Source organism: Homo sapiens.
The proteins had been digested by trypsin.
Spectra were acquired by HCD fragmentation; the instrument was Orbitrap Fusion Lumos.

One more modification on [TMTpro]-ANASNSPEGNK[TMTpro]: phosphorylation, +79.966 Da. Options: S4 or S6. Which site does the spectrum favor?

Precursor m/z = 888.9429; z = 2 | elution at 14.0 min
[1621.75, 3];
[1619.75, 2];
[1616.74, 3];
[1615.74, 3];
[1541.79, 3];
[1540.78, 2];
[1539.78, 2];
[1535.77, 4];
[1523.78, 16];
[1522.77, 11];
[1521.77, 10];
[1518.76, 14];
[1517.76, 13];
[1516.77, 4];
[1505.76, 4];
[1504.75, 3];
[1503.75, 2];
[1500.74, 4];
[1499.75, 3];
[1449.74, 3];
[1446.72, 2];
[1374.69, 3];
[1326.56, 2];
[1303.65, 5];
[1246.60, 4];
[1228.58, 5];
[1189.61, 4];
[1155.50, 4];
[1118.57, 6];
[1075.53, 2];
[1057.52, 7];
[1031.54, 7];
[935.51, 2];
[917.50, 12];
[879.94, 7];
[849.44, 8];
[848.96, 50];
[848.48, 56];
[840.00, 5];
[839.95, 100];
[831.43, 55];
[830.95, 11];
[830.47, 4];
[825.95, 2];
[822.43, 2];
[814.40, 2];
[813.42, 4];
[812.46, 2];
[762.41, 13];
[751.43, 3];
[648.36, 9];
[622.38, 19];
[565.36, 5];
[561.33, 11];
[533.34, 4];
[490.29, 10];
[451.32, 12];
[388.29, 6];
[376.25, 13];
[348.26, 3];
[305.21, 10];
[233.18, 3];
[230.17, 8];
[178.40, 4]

Site = S6; peptide = [TMTpro]-ANASNS[Phospho]PEGNK[TMTpro]. The site that agrees with b4 at 648.36 and b5 at 762.41 is S6 and not S4.

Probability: 99%
Ion assignments:
839.95,prec-H3PO4^2
848.48,y5
831.43,b6-H3PO4
622.38,y3
376.25,b1
762.41,b5
451.32,y1
917.50,y6-H3PO4
561.33,b3
490.29,b2
305.21,tag ion
648.36,b4
1031.54,y7-H3PO4
879.94,prec-H2O^2
1057.52,b8-H3PO4
1118.57,y8-H3PO4
565.36,y2
1228.58,b10-H3PO4
1303.65,y10-H3PO4
1189.61,y9-H3PO4
533.34,a3
1155.50,b8
830.47,y5-H2O
348.26,a1
751.43,y4
1326.56,b10